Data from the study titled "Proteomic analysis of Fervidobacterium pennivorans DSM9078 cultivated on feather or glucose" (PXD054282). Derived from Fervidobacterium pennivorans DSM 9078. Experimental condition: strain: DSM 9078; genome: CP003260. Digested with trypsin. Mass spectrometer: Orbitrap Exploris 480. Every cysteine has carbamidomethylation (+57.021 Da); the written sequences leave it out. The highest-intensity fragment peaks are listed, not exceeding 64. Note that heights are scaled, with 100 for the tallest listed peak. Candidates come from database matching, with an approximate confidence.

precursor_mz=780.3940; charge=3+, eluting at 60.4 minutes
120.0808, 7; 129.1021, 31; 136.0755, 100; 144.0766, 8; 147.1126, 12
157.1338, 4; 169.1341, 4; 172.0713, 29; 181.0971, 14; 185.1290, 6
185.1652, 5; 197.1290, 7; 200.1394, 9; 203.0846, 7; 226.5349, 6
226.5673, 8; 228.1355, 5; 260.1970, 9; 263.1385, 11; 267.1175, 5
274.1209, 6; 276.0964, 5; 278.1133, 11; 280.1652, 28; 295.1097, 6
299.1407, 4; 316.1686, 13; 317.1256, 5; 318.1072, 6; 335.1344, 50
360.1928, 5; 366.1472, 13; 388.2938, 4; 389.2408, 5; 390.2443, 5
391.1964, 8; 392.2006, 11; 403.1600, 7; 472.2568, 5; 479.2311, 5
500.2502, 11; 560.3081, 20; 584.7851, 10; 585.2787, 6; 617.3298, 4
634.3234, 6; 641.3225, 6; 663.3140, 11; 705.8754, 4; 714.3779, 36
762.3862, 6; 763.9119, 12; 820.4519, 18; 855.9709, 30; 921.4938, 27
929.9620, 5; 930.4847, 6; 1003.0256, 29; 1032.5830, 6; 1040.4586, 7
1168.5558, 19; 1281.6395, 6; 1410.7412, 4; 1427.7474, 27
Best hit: NGYYMALVPGDRELNEEKLK, high, 99%
Theoretical neutral mass: 2338.1627 Da
Precursor mass error: -1.1 ppm
Cleavages seen: 10 of 19
Protein's organism: Fervidobacterium pennivorans
Order not fixed by the main ion series: N1-G2, P9-E17
Annotated peaks: 129.10: y1-H2O, 136.08: Imm-Y, 144.08: a2, 147.11: y1, 157.13: int(AL-CO), 169.13: int(VP-CO), 172.07: b2, 185.13: int(AL), 197.13: int(VP), 200.14: int(LN-CO), 203.08: int(MA), 228.14: int(LN), 260.20: y2, 267.12: int(YM-CO), 295.11: int(YM), 316.17: int(MAL), 317.13: b3-H2O, 318.11: b3-NH3, 335.13: b3, 366.15: int(YMA), 388.29: y3, 479.23: int(YMAL), 714.38: y12(2+), 763.91: y13(2+), 820.45: y14(2+), 855.97: y15(2+), 921.49: y16(2+), 1003.03: y17(2+), 1427.75: y12